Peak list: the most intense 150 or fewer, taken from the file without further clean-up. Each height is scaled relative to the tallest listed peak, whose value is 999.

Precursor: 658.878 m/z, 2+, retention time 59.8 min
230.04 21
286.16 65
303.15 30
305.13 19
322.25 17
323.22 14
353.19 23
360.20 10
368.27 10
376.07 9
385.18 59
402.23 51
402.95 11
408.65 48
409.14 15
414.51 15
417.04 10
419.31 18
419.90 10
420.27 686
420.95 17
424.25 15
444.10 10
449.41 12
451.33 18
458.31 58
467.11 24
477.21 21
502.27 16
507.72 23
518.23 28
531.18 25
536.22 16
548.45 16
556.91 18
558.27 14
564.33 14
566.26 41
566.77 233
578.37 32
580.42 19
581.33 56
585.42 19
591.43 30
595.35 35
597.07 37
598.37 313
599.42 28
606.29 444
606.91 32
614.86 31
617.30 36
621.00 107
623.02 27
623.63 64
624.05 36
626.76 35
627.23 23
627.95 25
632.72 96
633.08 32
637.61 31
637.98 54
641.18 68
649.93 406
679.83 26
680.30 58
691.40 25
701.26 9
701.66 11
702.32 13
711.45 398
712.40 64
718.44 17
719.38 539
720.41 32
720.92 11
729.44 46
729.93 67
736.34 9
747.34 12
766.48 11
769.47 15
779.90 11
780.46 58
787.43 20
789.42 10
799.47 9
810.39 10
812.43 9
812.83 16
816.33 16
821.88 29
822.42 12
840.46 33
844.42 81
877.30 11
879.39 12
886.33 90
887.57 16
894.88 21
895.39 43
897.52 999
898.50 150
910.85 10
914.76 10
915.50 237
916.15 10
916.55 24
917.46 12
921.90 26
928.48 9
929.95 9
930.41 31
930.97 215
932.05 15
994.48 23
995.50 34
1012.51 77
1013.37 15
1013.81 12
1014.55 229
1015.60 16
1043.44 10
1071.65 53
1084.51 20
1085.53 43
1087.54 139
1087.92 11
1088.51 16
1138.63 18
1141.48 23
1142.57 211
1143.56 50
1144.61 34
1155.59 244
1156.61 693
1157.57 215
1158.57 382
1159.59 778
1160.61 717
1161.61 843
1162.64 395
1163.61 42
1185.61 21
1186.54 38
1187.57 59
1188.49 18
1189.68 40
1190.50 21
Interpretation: (+304.21)-DGEIPVVGAR, probability 99%
PTMs: a TMTpro tag on the N-terminus | Bond coverage: 8 of 9 | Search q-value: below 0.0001 | Observed mass: 1315.741 Da | Residues whose order the peaks leave open: P5-V6
Assigned peaks: {"303.15": "y3", "402.23": "y4", "598.37": "y6", "711.45": "y7", "840.46": "y8", "897.52": "y9", "420.27": "b1", "477.21": "b2", "606.29": "b3", "719.38": "b4", "915.50": "b6", "1014.55": "b7", "1071.65": "b8", "1142.57": "b9", "286.16": "y3-NH3", "385.18": "y4-NH3", "581.33": "y6-NH3", "578.37": "a3", "691.40": "a4", "649.93": "precursor-H2O++", "599.42": "y6 isotope", "712.40": "y7 isotope", "720.41": "b4 isotope", "898.50": "y9 isotope", "1015.60": "b7 isotope", "1143.56": "b9 isotope"}

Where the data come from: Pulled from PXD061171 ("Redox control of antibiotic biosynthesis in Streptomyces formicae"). The sample was prepared from Streptomyces formicae. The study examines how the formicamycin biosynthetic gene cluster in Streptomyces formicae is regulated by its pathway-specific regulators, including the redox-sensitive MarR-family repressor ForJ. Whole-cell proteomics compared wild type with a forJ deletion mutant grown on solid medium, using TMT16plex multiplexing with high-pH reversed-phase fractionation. Sample conditions: material: whole-cell biomass; medium: SFM agar; time: 5 days growth. The digestion used trypsin. Measured on Orbitrap Eclipse (CID). Expect fragment mass errors of up to 0.5 m/z.